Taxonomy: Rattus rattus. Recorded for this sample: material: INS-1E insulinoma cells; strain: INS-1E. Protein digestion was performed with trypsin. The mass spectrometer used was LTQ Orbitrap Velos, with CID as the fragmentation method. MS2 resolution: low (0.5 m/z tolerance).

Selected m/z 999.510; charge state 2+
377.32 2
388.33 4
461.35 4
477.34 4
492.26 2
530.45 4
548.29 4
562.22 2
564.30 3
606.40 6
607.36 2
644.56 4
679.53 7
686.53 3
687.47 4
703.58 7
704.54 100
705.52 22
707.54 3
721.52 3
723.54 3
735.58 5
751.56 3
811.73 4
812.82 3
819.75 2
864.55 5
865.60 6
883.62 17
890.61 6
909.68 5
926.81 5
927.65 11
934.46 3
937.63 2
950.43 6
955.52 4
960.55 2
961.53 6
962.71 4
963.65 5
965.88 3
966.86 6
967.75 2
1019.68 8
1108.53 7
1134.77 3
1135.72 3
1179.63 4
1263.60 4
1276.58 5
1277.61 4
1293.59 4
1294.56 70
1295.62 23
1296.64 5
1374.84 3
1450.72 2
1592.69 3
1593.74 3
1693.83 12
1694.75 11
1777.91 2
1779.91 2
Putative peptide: (+304.21)-TAEEEDEADPK(+304.21)R 99%
Modified residues: an iTRAQ 8-plex tag on the N-terminus and an iTRAQ 8-plex tag on K11
Chemical formula: C69[13C]14H136N22[15N]2O32
Calculated mass: 1997.0163 Da
Share of listed intensity explained: 60%
Bond coverage: 8 of 11
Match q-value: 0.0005
Order taken from the database: T1-A2, P10-R12
Peak identities: b2 at 477.34, b3 at 606.40, y3-H2O at 686.53, y3-NH3 at 687.47, y3 at 704.54, y3 isotope at 705.52, a4 at 707.54, b4 at 735.58, b5 at 864.55, y5 at 890.61, b6-H2O at 961.53, b6-H2O isotope at 962.71, y6 at 1019.68, b7 at 1108.53, y7 at 1134.77, b8 at 1179.63, b9-H2O at 1276.58, b9-H2O isotope at 1277.61, b9 at 1294.56, b9 isotope at 1295.62, y9-H2O at 1374.84